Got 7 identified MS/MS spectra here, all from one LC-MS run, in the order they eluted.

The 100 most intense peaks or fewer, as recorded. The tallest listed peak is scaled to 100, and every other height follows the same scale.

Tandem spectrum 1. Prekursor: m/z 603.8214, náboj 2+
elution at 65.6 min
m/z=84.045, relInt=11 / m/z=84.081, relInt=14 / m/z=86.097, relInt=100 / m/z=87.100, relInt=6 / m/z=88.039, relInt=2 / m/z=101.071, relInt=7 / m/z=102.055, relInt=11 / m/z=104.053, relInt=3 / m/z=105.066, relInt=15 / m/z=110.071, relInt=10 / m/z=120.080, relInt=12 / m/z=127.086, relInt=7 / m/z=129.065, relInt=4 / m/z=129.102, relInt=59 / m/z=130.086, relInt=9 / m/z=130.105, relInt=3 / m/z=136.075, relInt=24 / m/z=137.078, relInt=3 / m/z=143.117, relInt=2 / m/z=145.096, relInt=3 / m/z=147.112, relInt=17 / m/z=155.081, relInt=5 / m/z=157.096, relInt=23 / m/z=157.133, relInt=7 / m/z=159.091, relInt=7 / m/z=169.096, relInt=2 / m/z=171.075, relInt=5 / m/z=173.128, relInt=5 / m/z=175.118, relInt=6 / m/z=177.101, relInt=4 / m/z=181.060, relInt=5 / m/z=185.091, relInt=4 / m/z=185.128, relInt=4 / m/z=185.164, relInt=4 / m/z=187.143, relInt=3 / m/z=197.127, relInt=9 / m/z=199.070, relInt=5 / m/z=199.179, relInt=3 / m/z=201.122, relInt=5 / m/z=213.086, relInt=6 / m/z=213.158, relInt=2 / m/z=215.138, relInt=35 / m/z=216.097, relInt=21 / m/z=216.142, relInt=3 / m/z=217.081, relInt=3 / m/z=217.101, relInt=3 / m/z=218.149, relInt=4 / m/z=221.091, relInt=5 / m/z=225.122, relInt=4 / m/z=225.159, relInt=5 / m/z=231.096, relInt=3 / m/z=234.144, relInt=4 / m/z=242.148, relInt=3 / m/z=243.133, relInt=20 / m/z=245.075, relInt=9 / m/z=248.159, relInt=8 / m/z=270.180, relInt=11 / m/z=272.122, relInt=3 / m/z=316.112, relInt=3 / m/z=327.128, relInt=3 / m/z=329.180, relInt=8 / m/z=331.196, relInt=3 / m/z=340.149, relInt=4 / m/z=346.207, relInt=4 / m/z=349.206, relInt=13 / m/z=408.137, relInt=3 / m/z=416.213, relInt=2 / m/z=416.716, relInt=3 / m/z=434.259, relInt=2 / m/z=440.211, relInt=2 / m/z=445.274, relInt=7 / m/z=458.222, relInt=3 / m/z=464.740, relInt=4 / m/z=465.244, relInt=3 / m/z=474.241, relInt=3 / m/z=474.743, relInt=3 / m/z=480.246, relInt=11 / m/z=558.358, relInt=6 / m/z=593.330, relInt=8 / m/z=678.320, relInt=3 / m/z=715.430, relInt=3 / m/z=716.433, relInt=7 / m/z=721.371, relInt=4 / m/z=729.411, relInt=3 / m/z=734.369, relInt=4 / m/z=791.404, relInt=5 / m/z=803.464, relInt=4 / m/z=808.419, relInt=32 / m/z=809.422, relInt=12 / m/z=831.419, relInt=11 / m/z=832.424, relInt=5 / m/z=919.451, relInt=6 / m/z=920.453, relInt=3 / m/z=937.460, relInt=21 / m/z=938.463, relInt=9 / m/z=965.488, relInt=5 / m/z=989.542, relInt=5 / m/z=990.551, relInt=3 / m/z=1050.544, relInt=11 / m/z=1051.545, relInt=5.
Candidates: {"GVLESQLMTTK": "99%"}
Explained peaks: y1 = 147.112, y2 = 248.159, y3 = 349.206, y4 = 480.246, y5 = 593.330, y7 = 808.419, y8 = 937.460, y9 = 1050.544, b2 = 157.096, b3 = 270.180, y1-NH3 = 130.086, y3-H2O = 331.196, y8-H2O = 919.451, a2 = 129.102, int. VL-CO = 185.164, int. ES-H2O = 199.070, int. VL = 213.158, int. LE-CO = 215.138, int. SQ = 216.097, int. ES = 217.081, int. LE-H2O = 225.122, int. QL = 242.148, int. LE = 243.133, int. SQL = 329.180, int. LESQ = 458.222, immonium E-H2O = 84.045, immonium K-NH3 = 84.081, immonium L/I = 86.097, immonium Q = 101.071, immonium E = 102.055, immonium M = 104.053, immonium L/I isotope = 87.100, a2 isotope = 130.105, int. LE-CO isotope = 216.142, int. SQ isotope = 217.101, y7 isotope = 809.422, y8-H2O isotope = 920.453, y8 isotope = 938.463, y9 isotope = 1051.545

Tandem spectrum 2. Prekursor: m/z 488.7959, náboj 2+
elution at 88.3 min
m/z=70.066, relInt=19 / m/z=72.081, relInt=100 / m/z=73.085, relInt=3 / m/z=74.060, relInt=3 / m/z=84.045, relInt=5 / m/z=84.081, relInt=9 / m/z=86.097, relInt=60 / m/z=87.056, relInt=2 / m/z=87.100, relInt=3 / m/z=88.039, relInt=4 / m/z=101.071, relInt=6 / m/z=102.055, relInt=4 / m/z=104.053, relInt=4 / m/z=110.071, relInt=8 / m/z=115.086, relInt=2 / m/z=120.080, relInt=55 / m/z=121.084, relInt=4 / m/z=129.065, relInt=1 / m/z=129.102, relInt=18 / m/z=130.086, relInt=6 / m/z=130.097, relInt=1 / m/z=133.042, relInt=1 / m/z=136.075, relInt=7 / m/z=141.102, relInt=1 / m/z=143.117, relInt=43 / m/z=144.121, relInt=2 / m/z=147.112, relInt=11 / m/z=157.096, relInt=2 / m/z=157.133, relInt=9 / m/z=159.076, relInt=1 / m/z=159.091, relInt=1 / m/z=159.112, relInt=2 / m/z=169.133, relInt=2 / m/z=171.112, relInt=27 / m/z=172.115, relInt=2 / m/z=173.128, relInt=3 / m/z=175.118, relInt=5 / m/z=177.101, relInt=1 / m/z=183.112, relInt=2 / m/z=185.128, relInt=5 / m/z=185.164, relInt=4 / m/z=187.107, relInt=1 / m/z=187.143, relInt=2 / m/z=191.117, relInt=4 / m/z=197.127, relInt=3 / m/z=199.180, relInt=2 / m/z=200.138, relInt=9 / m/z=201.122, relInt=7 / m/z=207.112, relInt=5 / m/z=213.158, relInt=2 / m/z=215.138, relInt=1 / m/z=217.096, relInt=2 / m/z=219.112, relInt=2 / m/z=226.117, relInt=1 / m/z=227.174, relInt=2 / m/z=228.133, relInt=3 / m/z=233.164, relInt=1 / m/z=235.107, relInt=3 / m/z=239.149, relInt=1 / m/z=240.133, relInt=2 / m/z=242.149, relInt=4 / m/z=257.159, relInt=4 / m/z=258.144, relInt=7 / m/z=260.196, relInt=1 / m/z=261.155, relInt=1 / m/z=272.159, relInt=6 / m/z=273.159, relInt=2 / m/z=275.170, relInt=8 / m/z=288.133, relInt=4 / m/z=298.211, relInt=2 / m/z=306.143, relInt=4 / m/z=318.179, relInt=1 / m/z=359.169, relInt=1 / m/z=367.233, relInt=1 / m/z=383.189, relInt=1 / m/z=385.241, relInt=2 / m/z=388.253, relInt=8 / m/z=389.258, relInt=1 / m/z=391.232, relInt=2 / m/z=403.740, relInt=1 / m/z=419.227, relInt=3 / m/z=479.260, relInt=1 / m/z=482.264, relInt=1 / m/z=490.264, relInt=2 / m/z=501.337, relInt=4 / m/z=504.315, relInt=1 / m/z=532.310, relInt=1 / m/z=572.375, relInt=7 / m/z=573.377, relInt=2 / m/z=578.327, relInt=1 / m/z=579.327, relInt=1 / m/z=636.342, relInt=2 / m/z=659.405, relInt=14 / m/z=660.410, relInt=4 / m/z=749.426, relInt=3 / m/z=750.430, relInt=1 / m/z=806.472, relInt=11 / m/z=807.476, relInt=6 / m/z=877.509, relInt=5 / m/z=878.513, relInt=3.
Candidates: {"VAFSALLQK": "99%"}
Explained peaks: y1 = 147.112, y2 = 275.170, y3 = 388.253, y4 = 501.337, y5 = 572.375, y6 = 659.405, y7 = 806.472, y7 2+ = 403.740, y8 = 877.509, b2 = 171.112, b3 = 318.179, y1-H2O = 129.102, y1-NH3 = 130.086, y2-H2O = 257.159, y2-NH3 = 258.144, a2 = 143.117, int. AL-CO = 157.133, int. SA = 159.076, int. AL = 185.128, int. AF-CO = 191.117, int. LL-CO = 199.180, int. FS-CO = 207.112, int. FS-H2O = 217.096, int. AF = 219.112, int. LL = 227.174, int. FS = 235.107, int. LQ = 242.149, int. SAL = 272.159, int. AFS-H2O = 288.133, int. ALL = 298.211, int. AFS = 306.143, int. SALL = 385.241, int. FSAL = 419.227, immonium V = 72.081, immonium Q-NH3 = 84.045, immonium K-NH3 = 84.081, immonium L/I = 86.097, immonium Q = 101.071, immonium F = 120.080, immonium V isotope = 73.085, immonium L/I isotope = 87.100, immonium F isotope = 121.084, a2 isotope = 144.121, b2 isotope = 172.115, y3 isotope = 389.258, y5 isotope = 573.377, y6 isotope = 660.410, y7 isotope = 807.476, y8 isotope = 878.513

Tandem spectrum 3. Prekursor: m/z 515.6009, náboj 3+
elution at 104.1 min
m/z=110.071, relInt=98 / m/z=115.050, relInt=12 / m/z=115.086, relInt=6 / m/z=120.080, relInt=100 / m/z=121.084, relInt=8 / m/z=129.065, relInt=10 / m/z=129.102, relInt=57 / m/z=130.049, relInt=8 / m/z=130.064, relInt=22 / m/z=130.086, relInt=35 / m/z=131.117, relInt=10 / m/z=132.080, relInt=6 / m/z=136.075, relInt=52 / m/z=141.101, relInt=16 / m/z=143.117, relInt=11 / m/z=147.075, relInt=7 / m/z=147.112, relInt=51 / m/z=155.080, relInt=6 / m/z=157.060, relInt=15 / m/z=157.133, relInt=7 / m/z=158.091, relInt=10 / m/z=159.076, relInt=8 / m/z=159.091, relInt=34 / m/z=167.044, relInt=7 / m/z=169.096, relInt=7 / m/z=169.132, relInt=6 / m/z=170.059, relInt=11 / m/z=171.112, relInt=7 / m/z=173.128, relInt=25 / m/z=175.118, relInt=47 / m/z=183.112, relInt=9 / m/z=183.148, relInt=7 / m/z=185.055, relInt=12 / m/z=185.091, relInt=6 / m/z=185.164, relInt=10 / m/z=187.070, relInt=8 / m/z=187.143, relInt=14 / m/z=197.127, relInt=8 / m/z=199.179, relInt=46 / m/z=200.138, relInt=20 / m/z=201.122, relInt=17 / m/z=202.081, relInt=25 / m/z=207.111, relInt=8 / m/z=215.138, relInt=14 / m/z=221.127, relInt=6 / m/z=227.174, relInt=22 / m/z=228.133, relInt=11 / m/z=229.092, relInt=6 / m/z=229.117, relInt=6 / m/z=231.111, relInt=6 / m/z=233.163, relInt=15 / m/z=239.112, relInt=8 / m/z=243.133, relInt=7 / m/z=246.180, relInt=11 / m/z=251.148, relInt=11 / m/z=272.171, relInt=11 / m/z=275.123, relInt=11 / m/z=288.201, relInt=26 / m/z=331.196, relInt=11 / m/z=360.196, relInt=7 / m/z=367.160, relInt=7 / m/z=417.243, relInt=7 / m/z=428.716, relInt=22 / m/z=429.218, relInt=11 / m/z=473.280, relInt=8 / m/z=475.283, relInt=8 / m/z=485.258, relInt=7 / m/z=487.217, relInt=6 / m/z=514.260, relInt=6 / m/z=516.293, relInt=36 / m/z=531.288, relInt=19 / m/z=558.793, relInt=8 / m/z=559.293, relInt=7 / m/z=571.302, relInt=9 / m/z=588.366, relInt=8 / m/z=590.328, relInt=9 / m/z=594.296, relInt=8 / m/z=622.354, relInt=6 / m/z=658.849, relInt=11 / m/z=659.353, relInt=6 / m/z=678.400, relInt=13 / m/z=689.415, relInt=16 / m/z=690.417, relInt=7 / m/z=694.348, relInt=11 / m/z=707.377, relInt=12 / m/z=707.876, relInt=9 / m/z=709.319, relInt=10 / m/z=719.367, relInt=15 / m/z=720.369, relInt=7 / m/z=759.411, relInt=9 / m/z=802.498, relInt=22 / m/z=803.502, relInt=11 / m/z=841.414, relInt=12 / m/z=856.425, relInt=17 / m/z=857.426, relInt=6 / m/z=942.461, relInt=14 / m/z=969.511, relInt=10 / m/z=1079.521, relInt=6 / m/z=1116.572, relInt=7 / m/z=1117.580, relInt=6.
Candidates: {"SNNIFLHEGWTVK": "99%"}
Explained peaks: y1 = 147.112, y2 = 246.180, y5 = 590.328, y6 = 719.367, y7 = 856.425, y7 2+ = 428.716, y8 = 969.511, y8 2+ = 485.258, y9 = 1116.572, y9 2+ = 558.793, b2 = 202.081, y1-H2O = 129.102, y1-NH3 = 130.086, b2-NH3 = 185.055, immonium H = 110.071, immonium F = 120.080, immonium W = 159.091, immonium F isotope = 121.084, y7 2+ isotope = 429.218, y9 2+ isotope = 559.293, y6 isotope = 720.369, y7 isotope = 857.426, y9 isotope = 1117.580

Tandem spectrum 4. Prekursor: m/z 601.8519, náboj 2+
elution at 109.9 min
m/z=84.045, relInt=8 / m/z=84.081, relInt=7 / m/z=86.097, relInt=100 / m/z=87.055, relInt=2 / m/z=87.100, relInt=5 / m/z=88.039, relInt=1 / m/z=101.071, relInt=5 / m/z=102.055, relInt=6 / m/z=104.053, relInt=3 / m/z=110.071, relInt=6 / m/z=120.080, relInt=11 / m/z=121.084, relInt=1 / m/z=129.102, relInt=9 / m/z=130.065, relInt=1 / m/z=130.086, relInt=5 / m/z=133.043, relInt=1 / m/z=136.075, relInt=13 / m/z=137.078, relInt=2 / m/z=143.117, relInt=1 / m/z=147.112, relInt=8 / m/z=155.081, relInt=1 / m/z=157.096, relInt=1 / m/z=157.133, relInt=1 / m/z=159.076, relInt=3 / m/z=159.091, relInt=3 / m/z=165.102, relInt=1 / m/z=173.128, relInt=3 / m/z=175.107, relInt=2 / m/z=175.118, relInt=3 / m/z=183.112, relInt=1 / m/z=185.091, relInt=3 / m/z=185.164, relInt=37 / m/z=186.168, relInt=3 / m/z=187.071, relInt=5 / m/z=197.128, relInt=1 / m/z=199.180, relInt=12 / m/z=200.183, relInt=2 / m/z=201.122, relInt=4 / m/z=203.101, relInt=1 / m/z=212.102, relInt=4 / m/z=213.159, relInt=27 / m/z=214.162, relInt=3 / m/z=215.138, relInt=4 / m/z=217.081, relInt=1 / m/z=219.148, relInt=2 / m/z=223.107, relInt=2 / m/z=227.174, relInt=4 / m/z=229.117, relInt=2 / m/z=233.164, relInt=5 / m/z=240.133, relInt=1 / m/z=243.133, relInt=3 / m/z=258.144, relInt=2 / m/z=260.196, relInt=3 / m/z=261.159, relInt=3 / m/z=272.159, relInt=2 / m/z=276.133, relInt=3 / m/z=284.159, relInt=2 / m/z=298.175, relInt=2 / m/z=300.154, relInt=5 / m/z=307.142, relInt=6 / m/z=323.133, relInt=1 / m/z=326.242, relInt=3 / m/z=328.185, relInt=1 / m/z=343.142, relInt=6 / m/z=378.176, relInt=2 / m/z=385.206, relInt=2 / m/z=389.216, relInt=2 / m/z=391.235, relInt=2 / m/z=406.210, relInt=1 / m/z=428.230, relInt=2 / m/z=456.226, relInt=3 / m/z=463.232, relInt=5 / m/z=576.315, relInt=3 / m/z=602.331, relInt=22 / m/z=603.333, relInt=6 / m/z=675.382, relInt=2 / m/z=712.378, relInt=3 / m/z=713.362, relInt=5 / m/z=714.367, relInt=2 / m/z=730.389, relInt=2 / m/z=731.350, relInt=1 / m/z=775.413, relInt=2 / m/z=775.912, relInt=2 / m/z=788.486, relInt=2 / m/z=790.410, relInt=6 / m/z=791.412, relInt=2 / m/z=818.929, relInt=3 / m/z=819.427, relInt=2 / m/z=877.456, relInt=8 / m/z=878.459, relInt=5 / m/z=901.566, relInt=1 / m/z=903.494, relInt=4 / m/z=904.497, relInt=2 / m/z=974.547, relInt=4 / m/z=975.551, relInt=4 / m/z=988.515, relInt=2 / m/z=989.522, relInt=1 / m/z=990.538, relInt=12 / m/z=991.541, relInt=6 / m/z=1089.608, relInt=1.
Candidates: {"IVIFQPNMLK": "99%"}
Explained peaks: y1 = 147.112, y2 = 260.196, y3 = 391.235, y6 = 730.389, y7 = 877.456, y8 = 990.538, y9 = 1089.608, b2 = 213.159, b3 = 326.242, y1-H2O = 129.102, y1-NH3 = 130.086, y6-NH3 = 713.362, a2 = 185.164, int. PN = 212.102, int. IF-CO = 233.164, int. IF = 261.159, int. FQ = 276.133, int. PNM = 343.142, int. IFQ = 389.216, int. PNML = 456.226, immonium Q-NH3 = 84.045, immonium K-NH3 = 84.081, immonium L/I = 86.097, immonium N = 87.055, immonium Q = 101.071, immonium M = 104.053, immonium F = 120.080, immonium L/I isotope = 87.100, immonium F isotope = 121.084, a2 isotope = 186.168, b2 isotope = 214.162, y6-NH3 isotope = 714.367, y7 isotope = 878.459, y8 isotope = 991.541

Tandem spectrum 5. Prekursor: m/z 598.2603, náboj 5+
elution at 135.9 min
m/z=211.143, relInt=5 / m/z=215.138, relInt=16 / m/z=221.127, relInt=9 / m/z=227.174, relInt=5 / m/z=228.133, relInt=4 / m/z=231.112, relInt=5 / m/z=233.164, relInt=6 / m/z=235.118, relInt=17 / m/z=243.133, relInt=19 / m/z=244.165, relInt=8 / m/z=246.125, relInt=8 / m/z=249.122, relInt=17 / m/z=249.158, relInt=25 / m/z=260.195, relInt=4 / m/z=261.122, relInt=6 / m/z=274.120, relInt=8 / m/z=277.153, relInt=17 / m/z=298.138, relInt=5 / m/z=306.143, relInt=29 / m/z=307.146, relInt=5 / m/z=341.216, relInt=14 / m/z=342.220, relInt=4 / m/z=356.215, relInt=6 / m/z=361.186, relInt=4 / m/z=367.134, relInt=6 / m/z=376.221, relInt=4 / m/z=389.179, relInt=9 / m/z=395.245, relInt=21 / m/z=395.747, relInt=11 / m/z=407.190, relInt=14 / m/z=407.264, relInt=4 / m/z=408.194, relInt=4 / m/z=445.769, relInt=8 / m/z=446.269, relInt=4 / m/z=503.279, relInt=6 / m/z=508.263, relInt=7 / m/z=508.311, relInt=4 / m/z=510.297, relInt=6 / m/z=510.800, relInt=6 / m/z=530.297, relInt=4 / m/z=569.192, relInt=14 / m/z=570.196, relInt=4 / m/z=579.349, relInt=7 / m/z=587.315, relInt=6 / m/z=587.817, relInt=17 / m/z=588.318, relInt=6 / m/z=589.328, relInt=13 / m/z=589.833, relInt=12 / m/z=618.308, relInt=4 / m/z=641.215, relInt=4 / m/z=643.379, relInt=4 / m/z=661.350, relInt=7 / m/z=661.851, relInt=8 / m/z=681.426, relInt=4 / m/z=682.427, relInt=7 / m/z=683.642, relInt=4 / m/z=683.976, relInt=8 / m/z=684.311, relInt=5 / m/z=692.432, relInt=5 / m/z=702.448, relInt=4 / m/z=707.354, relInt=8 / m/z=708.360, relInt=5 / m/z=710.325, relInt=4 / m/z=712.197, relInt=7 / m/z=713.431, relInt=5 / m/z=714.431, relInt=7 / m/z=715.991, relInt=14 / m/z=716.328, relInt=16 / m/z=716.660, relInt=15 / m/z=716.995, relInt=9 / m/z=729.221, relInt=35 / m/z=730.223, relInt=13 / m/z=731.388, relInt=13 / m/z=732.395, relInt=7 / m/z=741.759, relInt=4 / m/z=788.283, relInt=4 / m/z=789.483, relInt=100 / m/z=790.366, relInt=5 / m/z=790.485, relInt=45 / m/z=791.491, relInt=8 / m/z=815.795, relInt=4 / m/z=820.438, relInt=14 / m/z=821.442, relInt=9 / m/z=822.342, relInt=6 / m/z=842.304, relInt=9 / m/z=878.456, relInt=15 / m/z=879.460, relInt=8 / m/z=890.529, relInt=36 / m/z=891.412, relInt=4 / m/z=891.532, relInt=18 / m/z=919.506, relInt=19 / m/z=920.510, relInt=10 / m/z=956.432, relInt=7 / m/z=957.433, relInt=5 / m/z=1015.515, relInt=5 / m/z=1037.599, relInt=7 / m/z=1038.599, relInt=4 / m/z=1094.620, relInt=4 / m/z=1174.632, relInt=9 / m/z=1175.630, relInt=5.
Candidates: {"LC(cam)SDHNDPHMC(cam)DFIETHFLDEQVK": "90%"}
Explained peaks: y4 = 503.279, y5 = 618.308, y6 = 731.388, y7 = 878.456, y8 = 1015.515, y8 2+ = 508.263, y15 2+ = 956.432, y16 3+ = 683.642, y17 3+ = 715.991, b2 = 274.120, b7 = 842.304, b12 2+ = 741.759, a2 = 246.125, y16 3+ isotope = 683.976, y16 3+ 2nd isotope = 684.311, y17 3+ isotope = 716.328, y17 3+ 2nd isotope = 716.660, y17 3+ 3rd isotope = 716.995, y6 isotope = 732.395, y7 isotope = 879.460
Probably mixed in: TGFTPLATFLK [z=2] - y2 = 260.195, b3 = 306.143, b4 = 407.190, y3 = 407.264, y4 = 508.311, y5 = 579.349, y6 = 692.432, y7 = 789.483, y8 = 890.529, y9 = 1037.599, y10 = 1094.620

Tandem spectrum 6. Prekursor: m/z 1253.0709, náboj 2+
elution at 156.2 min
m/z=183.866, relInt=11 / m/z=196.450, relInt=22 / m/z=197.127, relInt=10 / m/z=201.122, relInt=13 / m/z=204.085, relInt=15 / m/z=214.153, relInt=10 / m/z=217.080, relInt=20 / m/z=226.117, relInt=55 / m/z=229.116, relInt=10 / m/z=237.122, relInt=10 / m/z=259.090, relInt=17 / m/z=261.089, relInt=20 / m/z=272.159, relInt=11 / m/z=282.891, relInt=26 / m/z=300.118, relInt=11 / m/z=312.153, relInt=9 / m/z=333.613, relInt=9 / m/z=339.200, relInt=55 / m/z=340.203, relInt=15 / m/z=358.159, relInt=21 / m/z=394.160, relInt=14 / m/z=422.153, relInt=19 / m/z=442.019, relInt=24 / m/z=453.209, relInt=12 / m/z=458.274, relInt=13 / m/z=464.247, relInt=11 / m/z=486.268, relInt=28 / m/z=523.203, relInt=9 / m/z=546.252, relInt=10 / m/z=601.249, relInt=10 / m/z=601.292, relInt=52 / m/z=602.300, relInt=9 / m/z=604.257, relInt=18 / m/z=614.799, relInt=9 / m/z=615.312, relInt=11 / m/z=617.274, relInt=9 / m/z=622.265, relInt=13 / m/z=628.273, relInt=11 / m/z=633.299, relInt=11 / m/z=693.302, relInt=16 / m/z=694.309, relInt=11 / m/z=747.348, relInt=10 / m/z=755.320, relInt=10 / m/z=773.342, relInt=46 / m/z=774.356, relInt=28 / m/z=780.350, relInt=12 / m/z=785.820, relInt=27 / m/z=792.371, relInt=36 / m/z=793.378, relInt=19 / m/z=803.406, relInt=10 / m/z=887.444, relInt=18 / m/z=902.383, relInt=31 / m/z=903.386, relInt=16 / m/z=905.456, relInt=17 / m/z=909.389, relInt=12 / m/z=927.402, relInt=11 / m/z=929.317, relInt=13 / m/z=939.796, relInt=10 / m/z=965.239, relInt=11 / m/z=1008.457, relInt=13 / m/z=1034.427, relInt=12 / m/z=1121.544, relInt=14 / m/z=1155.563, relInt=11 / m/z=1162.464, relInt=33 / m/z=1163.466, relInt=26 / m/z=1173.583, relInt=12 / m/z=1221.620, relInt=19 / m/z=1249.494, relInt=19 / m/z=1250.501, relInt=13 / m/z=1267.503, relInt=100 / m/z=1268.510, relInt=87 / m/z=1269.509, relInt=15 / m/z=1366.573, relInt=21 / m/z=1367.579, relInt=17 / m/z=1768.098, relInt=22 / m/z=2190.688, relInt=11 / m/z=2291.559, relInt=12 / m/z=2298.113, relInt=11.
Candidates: {"GLTYEEVISFVPQLFDGDEMES": "90%"}
Explained peaks: y8 = 929.317, y11 = 1267.503, y12 = 1366.573, b3 = 272.159, b6 = 693.302, b7 = 792.371, b8 = 905.456, y2-H2O = 217.080, y11-H2O = 1249.494, b5-H2O = 546.252, b7-H2O = 774.356, b8-H2O = 887.444, b10-H2O = 1121.544, int. PQL = 339.200, int. EEV = 358.159, int. TYE = 394.160, int. YEE = 422.153, int. PQLF = 486.268, int. TYEE = 523.203, int. PQLFD = 601.292, int. PQL isotope = 340.203, int. PQLFD isotope = 602.300, b6 isotope = 694.309, b7 isotope = 793.378, y11-H2O isotope = 1250.501, y11 isotope = 1268.510, y11 2nd isotope = 1269.509, y12 isotope = 1367.579

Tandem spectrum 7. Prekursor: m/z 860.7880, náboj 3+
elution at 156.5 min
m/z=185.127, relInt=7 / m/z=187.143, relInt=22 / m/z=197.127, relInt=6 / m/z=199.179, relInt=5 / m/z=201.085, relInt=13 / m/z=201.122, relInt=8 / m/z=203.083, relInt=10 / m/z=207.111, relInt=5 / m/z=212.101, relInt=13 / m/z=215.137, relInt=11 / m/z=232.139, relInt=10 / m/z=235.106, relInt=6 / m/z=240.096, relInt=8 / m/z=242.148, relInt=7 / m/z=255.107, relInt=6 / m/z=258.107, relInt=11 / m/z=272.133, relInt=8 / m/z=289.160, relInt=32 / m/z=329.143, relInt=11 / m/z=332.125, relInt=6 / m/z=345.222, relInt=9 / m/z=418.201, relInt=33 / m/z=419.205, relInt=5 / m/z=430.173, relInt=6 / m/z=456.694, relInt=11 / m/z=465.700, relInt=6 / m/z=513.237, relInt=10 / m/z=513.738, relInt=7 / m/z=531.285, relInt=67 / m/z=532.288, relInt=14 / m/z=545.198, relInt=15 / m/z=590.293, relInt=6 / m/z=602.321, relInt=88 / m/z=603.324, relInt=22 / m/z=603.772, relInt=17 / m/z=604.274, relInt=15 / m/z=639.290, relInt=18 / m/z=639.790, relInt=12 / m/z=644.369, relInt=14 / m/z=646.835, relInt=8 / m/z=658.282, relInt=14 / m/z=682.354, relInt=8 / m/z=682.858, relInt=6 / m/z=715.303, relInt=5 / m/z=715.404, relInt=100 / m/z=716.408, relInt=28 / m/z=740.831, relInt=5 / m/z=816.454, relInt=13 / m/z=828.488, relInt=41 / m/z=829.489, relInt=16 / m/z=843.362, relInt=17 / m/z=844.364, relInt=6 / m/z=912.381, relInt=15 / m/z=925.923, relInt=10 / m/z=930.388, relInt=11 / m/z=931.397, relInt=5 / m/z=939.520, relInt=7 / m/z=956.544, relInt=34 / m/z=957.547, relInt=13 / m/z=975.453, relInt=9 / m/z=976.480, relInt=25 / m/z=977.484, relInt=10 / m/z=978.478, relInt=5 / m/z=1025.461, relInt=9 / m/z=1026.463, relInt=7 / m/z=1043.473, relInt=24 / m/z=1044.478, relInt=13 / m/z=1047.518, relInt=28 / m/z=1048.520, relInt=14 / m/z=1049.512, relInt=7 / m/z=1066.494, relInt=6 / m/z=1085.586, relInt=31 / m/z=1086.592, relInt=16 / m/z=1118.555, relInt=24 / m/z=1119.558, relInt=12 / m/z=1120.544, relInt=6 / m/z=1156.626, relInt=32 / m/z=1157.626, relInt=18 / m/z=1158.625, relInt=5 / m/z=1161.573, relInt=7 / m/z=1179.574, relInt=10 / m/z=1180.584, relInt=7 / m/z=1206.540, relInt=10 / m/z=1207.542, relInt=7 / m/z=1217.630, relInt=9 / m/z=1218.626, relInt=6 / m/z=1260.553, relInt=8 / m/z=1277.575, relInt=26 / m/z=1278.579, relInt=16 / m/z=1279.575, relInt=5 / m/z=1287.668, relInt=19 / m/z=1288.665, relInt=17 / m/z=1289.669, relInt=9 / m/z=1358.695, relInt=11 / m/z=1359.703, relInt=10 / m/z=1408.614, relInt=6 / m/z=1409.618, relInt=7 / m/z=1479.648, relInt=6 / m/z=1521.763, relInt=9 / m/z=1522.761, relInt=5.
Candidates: {"TIGSFLDSSSALLAVAAC(cam)TALGEIGR": "90%"}
Explained peaks: y2 = 232.139, y3 = 345.222, y5 = 531.285, y6 = 644.369, y7 = 715.404, y8 = 816.454, y9 = 976.480, y10 = 1047.518, y11 = 1118.555, y12 = 1217.630, b2 = 215.137, b11 = 1066.494, b12 = 1179.574, b2-H2O = 197.127, b12-H2O = 1161.573, a2 = 187.143, int. AVA = 242.148, y5 isotope = 532.288, y7 isotope = 716.408, y9 isotope = 977.484, y10 isotope = 1048.520, y11 isotope = 1119.558, b12 isotope = 1180.584, y12 isotope = 1218.626

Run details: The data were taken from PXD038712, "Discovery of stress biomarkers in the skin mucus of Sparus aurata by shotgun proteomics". The sample analysed here came from Sparus aurata. Skin mucus diluted, solubilised with DTT/EDTA buffer, cleaned up with a 2D clean-up kit, SP3 preparation, trypsin/LysC digestion; nanoLC C18 (50 cm) on Q Exactive, positive DDA top-10 HCD. Sample details: material: skin mucus; treatment: hypoxia. The digest was prepared with trypsin. The experiment used Q Exactive as its mass spectrometer.